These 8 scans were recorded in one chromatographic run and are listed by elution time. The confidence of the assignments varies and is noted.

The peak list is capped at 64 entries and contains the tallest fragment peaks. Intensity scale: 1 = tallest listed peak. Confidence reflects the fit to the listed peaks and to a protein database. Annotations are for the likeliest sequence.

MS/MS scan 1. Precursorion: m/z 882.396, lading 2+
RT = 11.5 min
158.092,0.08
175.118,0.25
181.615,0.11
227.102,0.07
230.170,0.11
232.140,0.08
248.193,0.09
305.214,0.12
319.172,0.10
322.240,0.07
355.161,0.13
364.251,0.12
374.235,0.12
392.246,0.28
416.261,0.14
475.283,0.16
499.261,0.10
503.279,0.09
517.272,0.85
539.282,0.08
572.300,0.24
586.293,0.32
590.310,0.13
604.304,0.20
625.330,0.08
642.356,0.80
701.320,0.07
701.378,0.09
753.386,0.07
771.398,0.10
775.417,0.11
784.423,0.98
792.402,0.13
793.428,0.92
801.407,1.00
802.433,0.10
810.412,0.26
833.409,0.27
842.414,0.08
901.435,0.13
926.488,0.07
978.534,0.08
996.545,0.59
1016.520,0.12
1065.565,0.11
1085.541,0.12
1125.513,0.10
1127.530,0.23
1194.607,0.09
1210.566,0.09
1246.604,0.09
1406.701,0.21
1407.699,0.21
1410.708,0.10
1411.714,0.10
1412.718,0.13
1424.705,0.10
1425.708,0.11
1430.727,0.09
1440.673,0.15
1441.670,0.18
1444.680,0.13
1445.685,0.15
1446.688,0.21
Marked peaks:
mz,ion
175.118,y1
232.140,y2
319.172,y3
517.272,y5
392.246,b1
539.282,b2
158.092,y1-NH3
499.261,y5-H2O
586.293,y6-H3PO4
701.320,y7-H3PO4
901.435,y9-H3PO4
1127.530,y11-H3PO4
475.283,b2-CH4SO
701.378,b4-CH4SO
1016.520,b7-CH4SO
1246.604,b9-H3PO4
364.251,a1
833.409,prec-H3PO4++
305.214,intact tag
Likeliest peptide: (tmtpro)-SM(ox)PESLDS(ph)PTSGR
Conf.: probable, 85%
Could also be: (tmtpro)-SM(ox)PES(ph)LDSPTSGR - unlikely, 15%
Modifications: a TMTpro tag on the N-terminus, oxidation on M2 and phosphorylation on S8 | Chemical formula: C62[13C]7H116N17[15N]2O30PS | Calculated monoisotopic mass: 1762.7769 Da | Order taken from the database: P3-S8, P9-T10

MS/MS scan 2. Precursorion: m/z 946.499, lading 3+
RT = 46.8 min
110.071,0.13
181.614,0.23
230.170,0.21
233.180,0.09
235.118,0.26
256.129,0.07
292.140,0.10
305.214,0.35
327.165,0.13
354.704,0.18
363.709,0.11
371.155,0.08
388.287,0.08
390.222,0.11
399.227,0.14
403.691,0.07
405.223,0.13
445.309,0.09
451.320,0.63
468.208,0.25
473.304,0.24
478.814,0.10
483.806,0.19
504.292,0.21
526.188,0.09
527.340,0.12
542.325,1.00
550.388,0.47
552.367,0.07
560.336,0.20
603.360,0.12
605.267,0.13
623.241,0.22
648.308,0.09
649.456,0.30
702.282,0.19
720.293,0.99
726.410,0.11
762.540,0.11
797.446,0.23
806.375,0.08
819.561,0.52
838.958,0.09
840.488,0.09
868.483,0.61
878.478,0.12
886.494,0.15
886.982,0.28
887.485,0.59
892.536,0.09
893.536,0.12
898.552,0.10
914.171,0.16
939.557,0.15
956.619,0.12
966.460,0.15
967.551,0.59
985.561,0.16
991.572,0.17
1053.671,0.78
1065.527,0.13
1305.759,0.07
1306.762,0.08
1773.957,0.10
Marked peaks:
mz,ion
451.320,y1
550.388,y2
649.456,y3
762.540,y4
819.561,y5
956.619,y6
478.814,y6++
1053.671,y7
527.340,y7++
1305.759,y9
886.982,y14++
473.304,b2
966.460,b7
1065.527,b8
878.478,y14-NH3++
542.325,b3-H3PO4
726.410,b5-H3PO4
806.375,b5-H2O
797.446,b6-H3PO4
868.483,b7-H3PO4
967.551,b8-H3PO4
445.309,a2
235.118,int(PH)
256.129,int(PSA)
292.140,int(PHG)
327.165,int(PSAA)
371.155,int(PGTD)
405.223,int(PHGL)
468.208,int(PPGTD)
504.292,int(PHGLV)
603.360,int(PHGLVV)
605.267,int(PPGTDH)
623.241,int(PGTDHD)
110.071,Imm-H
305.214,intact tag
887.485,y14++ iso1
1306.762,y9 iso1
Likeliest peptide: (tmtpro)-PAS(ph)PSAAVPPGTDHDPHGLVVK(tmtpro)
Conf.: probable, 90%
Could also be: (tmtpro)-PASPS(ph)AAVPPGTDHDPHGLVVK(tmtpro) - unlikely, 10%
Modifications: a TMTpro tag on the N-terminus, phosphorylation on S3 and a TMTpro tag on K22 | Chemical formula: C111[13C]14H200N29[15N]4O39P | Calculated monoisotopic mass: 2836.4770 Da | Order taken from the database: P1-A2, S3-A7, P9-D13, H14-D15

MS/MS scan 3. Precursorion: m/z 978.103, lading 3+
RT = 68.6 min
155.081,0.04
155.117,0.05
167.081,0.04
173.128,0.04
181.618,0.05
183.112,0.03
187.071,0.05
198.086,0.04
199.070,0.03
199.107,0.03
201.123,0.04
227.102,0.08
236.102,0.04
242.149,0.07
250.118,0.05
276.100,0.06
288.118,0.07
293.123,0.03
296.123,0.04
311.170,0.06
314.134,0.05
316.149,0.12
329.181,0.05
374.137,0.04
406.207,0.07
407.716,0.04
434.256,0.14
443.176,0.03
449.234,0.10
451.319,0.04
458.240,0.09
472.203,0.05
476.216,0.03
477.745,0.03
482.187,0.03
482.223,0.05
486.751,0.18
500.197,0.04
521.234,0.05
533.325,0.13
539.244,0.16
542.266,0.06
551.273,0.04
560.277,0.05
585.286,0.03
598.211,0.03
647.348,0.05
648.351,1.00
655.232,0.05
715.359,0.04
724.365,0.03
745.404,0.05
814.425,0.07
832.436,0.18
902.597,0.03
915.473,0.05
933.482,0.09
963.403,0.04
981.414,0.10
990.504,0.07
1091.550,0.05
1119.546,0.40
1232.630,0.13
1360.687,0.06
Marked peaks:
mz,ion
598.211,y5
655.232,y6
434.256,b1
533.325,b2
648.351,b3
745.404,b4
832.436,b5
933.482,b6
990.504,b7
1119.546,b8
1232.630,b9
1360.687,b10
316.149,y3-H3PO4
814.425,b5-H2O
915.473,b6-H2O
1091.550,a8
155.081,int(GP)
173.128,int(SL-CO)
183.112,int(SL-H2O)
187.071,int(GE)
199.107,int(PE-CO)
201.123,int(SL)
227.102,int(PE)
242.149,int(LQ)
276.100,int(QM(ox))
288.118,int(TGE)
296.123,int(PES-H2O)
311.170,int(LQS-H2O)
314.134,int(PES)
329.181,int(LQS)
374.137,int(M(ox)PE)
443.176,int(PESE)
472.203,int(PSTGE)
476.216,int(SLQM(ox))
500.197,int(PESEG)
585.286,int(PSTGEL)
Likeliest peptide: (tmtpro)-EVDPSTGELQSLQM(ox)PESEGPSS(ph)LD
Conf.: likely, 80%
Could also be: (tmtpro)-EVDPSTGELQSLQM(ox)PESEGPS(ph)SLD - unlikely, 20%

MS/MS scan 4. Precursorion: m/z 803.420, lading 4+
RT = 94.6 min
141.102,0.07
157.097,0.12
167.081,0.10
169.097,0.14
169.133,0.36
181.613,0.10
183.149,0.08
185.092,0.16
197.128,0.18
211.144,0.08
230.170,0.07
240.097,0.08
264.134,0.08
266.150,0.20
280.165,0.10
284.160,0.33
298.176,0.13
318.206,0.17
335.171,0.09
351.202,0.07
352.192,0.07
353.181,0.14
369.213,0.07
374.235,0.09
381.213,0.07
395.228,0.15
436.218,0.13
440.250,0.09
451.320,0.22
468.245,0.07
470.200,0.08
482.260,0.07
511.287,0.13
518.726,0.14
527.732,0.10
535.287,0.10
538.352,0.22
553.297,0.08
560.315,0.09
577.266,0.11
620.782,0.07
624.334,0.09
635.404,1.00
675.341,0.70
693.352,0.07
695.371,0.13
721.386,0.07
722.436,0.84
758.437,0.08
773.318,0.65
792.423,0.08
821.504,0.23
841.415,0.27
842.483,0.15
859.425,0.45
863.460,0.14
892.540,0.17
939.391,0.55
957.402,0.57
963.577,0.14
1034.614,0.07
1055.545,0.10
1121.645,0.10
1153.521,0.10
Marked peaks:
mz,ion
451.320,y1
538.352,y2
635.404,y3
318.206,y3++
722.436,y4
821.504,y5
892.540,y6
963.577,y7
1034.614,y8
1121.645,y9
758.437,y13++
842.483,y15++
773.318,b3
957.402,b5
1153.521,b7
560.315,b2-H3PO4
675.341,b3-H3PO4
859.425,b5-H3PO4
939.391,b5-H2O
1055.545,b7-H3PO4
141.102,int(PA-CO)
157.097,int(PS-CO)
167.081,int(PS-H2O)
169.097,int(PA)
169.133,int(PV-CO)
183.149,int(PL-CO)
185.092,int(PS)
197.128,int(PV)
211.144,int(PL)
266.150,int(PAP)
280.165,int(TVP-H2O)
284.160,int(SPV)
298.176,int(TVP)
353.181,int(PAPS)
369.213,int(TVPA)
381.213,int(PSPV)
395.228,int(PSPL)
440.250,int(PLSAA)
468.245,int(PSPVS)
482.260,int(PSPLS)
511.287,int(PLSAAA)
553.297,int(PSPLSA)
Likeliest peptide: (tmtpro)-S(ph)WDPSPVSSTVPAPSPLSAAAVSPSK(tmtpro)
Conf.: confident, 99%
Modifications: a TMTpro tag on the N-terminus, phosphorylation on S1 and a TMTpro tag on K26 | Chemical formula: C128[13C]14H227N30[15N]4O47P | Calculated monoisotopic mass: 3209.6507 Da | Peptide ends: one end was not made by the enzyme | Order taken from the database: S1-D3, P4-S5, P6-V7, S8-V11, P12-A13, P14-L17

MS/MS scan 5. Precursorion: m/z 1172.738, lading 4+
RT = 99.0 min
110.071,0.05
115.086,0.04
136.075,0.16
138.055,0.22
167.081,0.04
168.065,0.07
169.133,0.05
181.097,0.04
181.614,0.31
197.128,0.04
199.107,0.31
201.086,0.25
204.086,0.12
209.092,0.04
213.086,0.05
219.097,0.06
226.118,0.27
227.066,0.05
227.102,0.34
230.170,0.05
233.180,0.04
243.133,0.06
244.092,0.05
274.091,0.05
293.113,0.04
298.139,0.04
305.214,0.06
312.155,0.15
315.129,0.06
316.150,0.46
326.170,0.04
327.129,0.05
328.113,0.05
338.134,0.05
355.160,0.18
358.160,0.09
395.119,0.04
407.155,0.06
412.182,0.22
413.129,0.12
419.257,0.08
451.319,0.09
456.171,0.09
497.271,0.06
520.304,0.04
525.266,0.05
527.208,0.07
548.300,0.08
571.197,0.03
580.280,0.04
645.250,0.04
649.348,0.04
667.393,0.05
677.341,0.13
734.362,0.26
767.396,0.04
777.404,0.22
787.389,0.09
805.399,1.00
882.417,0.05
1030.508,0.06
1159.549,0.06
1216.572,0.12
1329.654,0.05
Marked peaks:
mz,ion
219.097,y2
316.150,y3
419.257,b1
548.300,b2
677.341,b3
734.362,b4
805.399,b5
1030.508,b7
1159.549,b8
1216.572,b9
1329.654,b10
201.086,y2-H2O
298.139,y3-H2O
787.389,b5-H2O
520.304,a2
649.348,a3
777.404,a5
169.133,int(PV-CO)
197.128,int(PV)
199.107,int(EP-CO)
209.092,int(EP-H2O)
213.086,int(DP)
226.118,int(PQ)
227.102,int(EP)
243.133,int(LE)
244.092,int(NE)
293.113,int(YE)
312.155,int(PVD)
315.129,int(QEG)
327.129,int(PDN)
328.113,int(DPD)
355.160,int(PQE)
358.160,int(LED)
407.155,int(YQD)
412.182,int(PQEG)
456.171,int(PDNE)
525.266,int(PQEGI)
527.208,int(PDNEA)
136.075,Imm-Y
305.214,intact tag
Likeliest peptide: (tmtpro)-NEEGAPQEGILEDM(ox)PVDPDNEAYEMPS(ph)EEGYQDYEPEA picked at isotope +1
Conf.: possible, 45%
Could also be: (tmtpro)-NEEGAPQEGILEDMPVDPDNEAYEM(ox)PSEEGY(ph)QDYEPEA picked at isotope +1 - unlikely, 10%; (tmtpro)-NEEGAPQEGILEDM(ox)PVDPDNEAYEMPSEEGY(ph)QDYEPEA picked at isotope +1 - unlikely, 10%; (tmtpro)-NEEGAPQEGILEDM(ox)PVDPDNEAY(ph)EMPSEEGYQDYEPEA picked at isotope +1 - unlikely, 10%

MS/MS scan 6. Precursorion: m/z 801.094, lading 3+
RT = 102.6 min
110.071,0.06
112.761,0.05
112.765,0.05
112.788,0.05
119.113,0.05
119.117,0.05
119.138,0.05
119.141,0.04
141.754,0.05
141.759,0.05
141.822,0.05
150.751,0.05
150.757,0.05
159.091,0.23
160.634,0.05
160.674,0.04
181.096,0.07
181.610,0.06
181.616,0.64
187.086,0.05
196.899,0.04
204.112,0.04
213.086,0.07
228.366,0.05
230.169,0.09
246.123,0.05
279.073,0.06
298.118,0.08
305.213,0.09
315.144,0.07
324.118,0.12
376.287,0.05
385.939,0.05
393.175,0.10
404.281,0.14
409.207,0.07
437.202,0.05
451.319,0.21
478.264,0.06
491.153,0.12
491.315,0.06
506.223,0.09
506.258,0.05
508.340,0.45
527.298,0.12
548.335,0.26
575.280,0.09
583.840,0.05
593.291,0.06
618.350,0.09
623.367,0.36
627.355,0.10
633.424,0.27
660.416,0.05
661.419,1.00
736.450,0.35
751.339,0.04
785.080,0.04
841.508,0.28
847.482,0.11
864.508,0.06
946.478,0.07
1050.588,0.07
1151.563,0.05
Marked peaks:
mz,ion
451.319,y1
508.340,y2
623.367,y3
736.450,y4
864.508,y5
1050.588,y6
404.281,b1
491.315,b2
548.335,b3
661.419,b4
1151.563,b8
847.482,y5-NH3
841.508,b6-H3PO4
376.287,a1
633.424,a4
213.086,int(PD)
279.073,int(PT(ph))
315.144,int(WQ)
491.153,int(PT(ph)PD)
159.091,Imm-W
305.213,intact tag
Likeliest peptide: (tmtpro)-VSGLPT(ph)PDLSWQLDGK(tmtpro)
Conf.: confident, 99%
Modifications: a TMTpro tag on the N-terminus, phosphorylation on T6 and a TMTpro tag on K16 | Chemical formula: C93[13C]14H172N21[15N]4O34P | Calculated monoisotopic mass: 2400.2587 Da | Order taken from the database: P5-D8, L9-S10

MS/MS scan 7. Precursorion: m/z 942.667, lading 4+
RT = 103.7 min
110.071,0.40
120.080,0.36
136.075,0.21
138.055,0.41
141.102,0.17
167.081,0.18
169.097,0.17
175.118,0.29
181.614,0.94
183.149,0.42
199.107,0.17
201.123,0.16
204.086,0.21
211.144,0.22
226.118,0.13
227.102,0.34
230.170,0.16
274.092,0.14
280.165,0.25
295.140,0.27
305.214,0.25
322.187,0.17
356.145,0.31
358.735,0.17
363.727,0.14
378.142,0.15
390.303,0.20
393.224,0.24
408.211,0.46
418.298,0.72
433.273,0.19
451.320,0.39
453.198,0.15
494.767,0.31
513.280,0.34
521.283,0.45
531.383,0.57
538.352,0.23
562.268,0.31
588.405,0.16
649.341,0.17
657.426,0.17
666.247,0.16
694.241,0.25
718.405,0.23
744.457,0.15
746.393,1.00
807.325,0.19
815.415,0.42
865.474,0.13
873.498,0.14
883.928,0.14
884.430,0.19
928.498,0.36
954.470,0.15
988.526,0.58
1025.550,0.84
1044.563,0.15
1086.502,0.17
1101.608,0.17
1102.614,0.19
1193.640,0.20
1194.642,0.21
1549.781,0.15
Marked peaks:
mz,ion
175.118,y1
322.187,y2
393.224,y3
521.283,y4
649.341,y5
746.393,y6
562.268,y9++
418.298,b1
531.383,b2
588.405,b3
1086.502,b7
815.415,y7-H3PO4
408.211,y7-H3PO4++
928.498,y8-H3PO4
1025.550,y9-H3PO4
513.280,y9-H3PO4++
1193.640,y11-H3PO4
657.426,b4-H3PO4
744.457,b5-H3PO4
873.498,b6-H3PO4
988.526,b7-H3PO4
1101.608,b8-H3PO4
390.303,a1
141.102,int(PA-CO)
169.097,int(PA)
183.149,int(LP-CO)
199.107,int(PE-CO)
201.123,int(LS)
211.144,int(LP)
226.118,int(PQ)
227.102,int(PE)
356.145,int(PEE)
378.142,int(PLS(ph))
453.198,int(PEEP)
110.071,Imm-H
120.080,Imm-F
305.214,intact tag
1102.614,b8-H3PO4 iso1
1194.642,y11-H3PO4 iso1
Likeliest peptide: (tmtpro)-LLGS(ph)SEDLSSDSES(ph)HLPEEPAPLS(ph)PQQAFR
Conf.: unlikely, 20%
Could also be: (tmtpro)-LLGS(ph)SEDLSSDS(ph)ESHLPEEPAPLS(ph)PQQAFR - unlikely, 20%; (tmtpro)-LLGS(ph)SEDLSS(ph)DSESHLPEEPAPLS(ph)PQQAFR - unlikely, 20%; (tmtpro)-LLGS(ph)SEDLS(ph)SDSESHLPEEPAPLS(ph)PQQAFR - unlikely, 10%

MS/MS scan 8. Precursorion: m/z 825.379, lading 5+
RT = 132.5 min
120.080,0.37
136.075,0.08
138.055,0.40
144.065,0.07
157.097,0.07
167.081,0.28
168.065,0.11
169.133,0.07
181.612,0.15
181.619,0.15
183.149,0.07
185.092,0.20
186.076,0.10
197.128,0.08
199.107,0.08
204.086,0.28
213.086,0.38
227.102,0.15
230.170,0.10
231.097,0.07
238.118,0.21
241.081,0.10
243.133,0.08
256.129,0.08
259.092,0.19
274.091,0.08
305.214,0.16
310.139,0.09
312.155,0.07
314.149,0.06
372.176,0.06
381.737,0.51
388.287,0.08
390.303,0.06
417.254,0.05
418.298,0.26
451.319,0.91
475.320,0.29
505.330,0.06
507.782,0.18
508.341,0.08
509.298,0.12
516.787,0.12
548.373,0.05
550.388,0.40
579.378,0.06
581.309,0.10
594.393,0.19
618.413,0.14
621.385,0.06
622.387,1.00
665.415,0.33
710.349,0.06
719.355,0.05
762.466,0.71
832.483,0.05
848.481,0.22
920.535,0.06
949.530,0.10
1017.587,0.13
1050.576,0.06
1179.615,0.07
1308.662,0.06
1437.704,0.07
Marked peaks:
mz,ion
451.319,y1
550.388,y2
665.415,y3
762.466,y4
381.737,y4++
417.254,y5++
920.535,y6
1017.587,y7
509.298,y7++
418.298,b1
475.320,b2
622.387,b3
848.481,b5
949.530,b6
1050.576,b7
1179.615,b8
1308.662,b9
1437.704,b10
390.303,a1
594.393,a3
157.097,int(PS-CO)
167.081,int(PS-H2O)
185.092,int(PS)
199.107,int(PE-CO)
213.086,int(PD)
227.102,int(PE)
231.097,int(ET)
238.118,int(PSA-H2O)
241.081,int(EE-H2O)
243.133,int(EL)
256.129,int(PSA)
259.092,int(EE)
312.155,int(PDV)
372.176,int(EEL)
120.080,Imm-F
305.214,intact tag
Likeliest peptide: (tmtpro)-IGFPETTEEELEEIAS(ph)ENS(ph)DC(cam)IFPSAPDVK(tmtpro) picked at isotope +1
Conf.: probable, 95%
Modifications: a TMTpro tag on the N-terminus, phosphorylation on S16, phosphorylation on S19, carbamidomethylation on C21 and a TMTpro tag on K30 | Chemical formula: C161[13C]14H273N35[15N]4O68P2S | Calculated monoisotopic mass: 4120.8650 Da | Order taken from the database: P4-E5, L11-F23

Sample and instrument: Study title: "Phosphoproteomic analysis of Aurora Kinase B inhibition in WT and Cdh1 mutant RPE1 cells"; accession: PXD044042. The sample derives from Homo sapiens. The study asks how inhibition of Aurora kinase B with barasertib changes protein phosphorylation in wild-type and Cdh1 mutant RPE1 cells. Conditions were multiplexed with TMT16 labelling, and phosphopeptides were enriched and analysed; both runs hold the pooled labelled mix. Sample details: strain: RPE1; material: cells; tmt mix: wild type and Cdh1 mutant, barasertib and untreated. Protease: trypsin. Fragment spectra were generated by HCD and measured on Orbitrap Eclipse.